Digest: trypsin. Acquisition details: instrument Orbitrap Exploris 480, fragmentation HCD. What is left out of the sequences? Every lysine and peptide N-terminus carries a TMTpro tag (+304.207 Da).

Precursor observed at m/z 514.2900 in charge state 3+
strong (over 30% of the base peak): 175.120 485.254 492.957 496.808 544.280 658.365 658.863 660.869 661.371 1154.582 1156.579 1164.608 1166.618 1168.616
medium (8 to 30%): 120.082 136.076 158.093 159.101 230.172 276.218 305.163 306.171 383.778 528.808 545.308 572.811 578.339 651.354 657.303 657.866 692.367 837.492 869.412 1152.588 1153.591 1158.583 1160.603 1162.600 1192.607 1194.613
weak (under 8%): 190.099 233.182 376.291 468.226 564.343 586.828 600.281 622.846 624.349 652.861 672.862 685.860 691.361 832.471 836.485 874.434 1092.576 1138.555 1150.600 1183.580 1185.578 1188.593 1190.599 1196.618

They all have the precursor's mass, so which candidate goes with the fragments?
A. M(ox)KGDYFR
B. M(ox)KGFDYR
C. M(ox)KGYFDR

A: M(ox)KGDYFR. Matched b and y ions: 6 for A, 4 for B and 4 for C.

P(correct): 99%
What each peak is: 485.254: y3 | 492.957: precursor-CH4SO+++ | 175.120: y1 | 120.082: Imm-F | 136.076: Imm-Y | 158.093: y1-NH3 | 305.163: y2-NH3 | 528.808: b4++ | 657.303: y5 | 545.308: y6++ | 468.226: y3-NH3 | 600.281: y4